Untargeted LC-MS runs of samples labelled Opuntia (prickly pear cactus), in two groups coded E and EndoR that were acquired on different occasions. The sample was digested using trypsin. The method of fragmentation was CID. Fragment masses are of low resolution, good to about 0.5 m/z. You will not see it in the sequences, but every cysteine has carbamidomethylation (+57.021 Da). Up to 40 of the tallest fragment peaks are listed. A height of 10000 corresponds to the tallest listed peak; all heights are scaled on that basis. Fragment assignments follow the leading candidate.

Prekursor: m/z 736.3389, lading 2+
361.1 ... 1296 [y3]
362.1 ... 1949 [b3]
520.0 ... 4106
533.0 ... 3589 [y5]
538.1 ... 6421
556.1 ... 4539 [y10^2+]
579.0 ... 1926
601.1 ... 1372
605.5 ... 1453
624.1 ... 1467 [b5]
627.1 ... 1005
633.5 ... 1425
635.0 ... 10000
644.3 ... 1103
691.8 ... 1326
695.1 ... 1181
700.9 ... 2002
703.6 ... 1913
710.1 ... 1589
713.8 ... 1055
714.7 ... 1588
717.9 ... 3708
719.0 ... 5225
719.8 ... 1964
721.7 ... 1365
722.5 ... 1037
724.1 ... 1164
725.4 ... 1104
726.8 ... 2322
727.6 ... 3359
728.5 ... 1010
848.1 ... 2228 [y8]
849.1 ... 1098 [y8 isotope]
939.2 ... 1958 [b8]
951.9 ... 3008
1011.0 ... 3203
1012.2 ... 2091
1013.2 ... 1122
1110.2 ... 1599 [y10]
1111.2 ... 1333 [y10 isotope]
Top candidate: FDVVYDTVGDGER
Conf.: very high, 99%
Mods: none
Chemical formula: C64H94N16O24
Theoretical neutral mass: 1470.6627 Da
Precursor error: +0.4 ppm
Explained intensity: 23%
Residues the ladder does not order: F1-V3, V4-Y5, D6-V8, G9-D10, G11-R13